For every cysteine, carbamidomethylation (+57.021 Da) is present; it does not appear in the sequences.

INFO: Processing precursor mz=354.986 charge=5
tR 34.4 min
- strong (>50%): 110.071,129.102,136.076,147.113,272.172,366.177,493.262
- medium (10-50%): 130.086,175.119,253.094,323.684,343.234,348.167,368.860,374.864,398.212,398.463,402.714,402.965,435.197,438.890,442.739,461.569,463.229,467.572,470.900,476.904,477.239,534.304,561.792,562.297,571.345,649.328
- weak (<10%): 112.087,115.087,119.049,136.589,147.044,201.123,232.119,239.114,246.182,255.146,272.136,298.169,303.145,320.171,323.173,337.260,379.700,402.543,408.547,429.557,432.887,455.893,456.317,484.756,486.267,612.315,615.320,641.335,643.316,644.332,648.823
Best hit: YRDLTHTSRPSNAPR
Est. probability: 99%
PTMs: none
Formula: C74H119N27O24
Explained intensity: 46%
Observed mass: 1769.894 Da
Order not shown by the fragments: Y1-R2, S8-R9, P10-S11
Assigned peaks: imm(H) = 110.071; y2+ = 272.172; imm(Y) = 136.076; y9++ = 493.262; y1+ = 175.119; b5+ = 649.328; y8++ = 442.739; b3+ = 435.197; y10++ = 561.792; b12+++ isotope = 477.239; b11+++ = 438.890; y10+++ = 374.864; b12+++ = 476.904; y11+++ = 408.547; y2++ = 136.589; imm(R-NH3) = 112.087; b2-NH3+ = 303.145; y2-NH3+ = 255.146; internal-RDLT = 486.267; y6+ = 641.335; b11-H2O++ = 648.823; y11++ = 612.315; internal-RD = 272.136; internal-TH = 239.114; b2+ = 320.171

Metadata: Digestion was done with trypsin. MS/MS on Orbitrap Exploris 480, fragmentation by HCD.